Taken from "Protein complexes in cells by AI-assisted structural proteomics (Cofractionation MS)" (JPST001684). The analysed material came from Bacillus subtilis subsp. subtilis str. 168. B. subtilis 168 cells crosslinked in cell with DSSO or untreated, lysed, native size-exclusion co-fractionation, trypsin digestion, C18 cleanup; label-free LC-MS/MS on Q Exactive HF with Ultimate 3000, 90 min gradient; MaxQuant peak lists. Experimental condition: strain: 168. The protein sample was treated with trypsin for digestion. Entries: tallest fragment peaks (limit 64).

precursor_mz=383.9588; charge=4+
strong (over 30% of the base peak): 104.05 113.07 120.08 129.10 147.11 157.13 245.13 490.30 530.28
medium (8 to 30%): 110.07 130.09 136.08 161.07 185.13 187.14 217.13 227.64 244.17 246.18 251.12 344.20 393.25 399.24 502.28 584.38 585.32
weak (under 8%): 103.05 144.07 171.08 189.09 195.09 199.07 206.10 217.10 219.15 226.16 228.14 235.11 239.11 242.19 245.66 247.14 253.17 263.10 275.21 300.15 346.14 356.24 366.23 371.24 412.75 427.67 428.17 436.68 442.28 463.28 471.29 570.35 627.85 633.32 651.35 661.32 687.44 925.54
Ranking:
* MFDTLTHGELLKK (confidence 99%)
Mods: none | Formula: C69H113N17O20S | Intensity explained: 38% | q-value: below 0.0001 | From protein: Uncharacterized protein YnbB (ynbB, P94479) | Location: 1-13 | Order not shown by the fragments: M1-F2, T4-L5, G8-L11
Annotated peaks: 147.11 y_1 +K, 275.21 y_2 +K, 687.44 y_6, 412.75 y_7++ +H, 925.54 y_8 +T, 463.28 y_8++, 570.35 y_10++ +TL, 627.85 y_11++ +D, 129.10 y_1-H2O, 130.09 y_1-NH3, 251.12 a_2, 300.15 internal GEL, 104.05 immonium M, 110.07 immonium H, 120.08 immonium F